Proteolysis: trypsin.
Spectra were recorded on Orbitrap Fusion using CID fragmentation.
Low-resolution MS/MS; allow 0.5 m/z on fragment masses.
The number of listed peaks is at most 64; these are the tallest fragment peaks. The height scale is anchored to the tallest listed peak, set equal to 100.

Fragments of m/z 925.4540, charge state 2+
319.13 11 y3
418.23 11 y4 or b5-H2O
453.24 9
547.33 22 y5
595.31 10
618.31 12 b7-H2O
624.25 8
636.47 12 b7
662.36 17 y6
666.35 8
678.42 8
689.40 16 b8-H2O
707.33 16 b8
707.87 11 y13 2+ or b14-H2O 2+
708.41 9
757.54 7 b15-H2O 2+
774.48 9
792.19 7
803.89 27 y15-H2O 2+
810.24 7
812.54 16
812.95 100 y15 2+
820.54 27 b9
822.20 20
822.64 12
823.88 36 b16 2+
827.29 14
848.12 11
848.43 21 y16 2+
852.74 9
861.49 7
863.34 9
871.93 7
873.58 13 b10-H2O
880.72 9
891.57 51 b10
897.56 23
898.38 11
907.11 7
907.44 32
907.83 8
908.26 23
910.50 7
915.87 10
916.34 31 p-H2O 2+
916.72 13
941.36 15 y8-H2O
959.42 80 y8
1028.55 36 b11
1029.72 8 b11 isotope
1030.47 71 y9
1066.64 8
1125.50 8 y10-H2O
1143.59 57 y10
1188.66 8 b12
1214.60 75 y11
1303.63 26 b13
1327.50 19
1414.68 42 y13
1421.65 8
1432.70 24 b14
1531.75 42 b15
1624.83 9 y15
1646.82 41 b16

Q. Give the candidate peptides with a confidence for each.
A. GPAPLSLALAHC(cam)DEVDGK
Reliability: firm

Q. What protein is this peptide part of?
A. plastoquinol--plastocyanin reductase (AB1Y20_010251, A0AB34K3G1), residues 178 to 195.

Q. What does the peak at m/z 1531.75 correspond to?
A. mz=1531.75; ion=b15; description=the first 15 residues (GPAPLSLALAHCDEV), charge 1+

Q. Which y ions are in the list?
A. y3, y5, y6, y8, y9, y10, y11, y13, y15 and y16.

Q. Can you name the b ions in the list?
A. b7, b8, b9, b10, b11, b12, b13, b14, b15 and b16.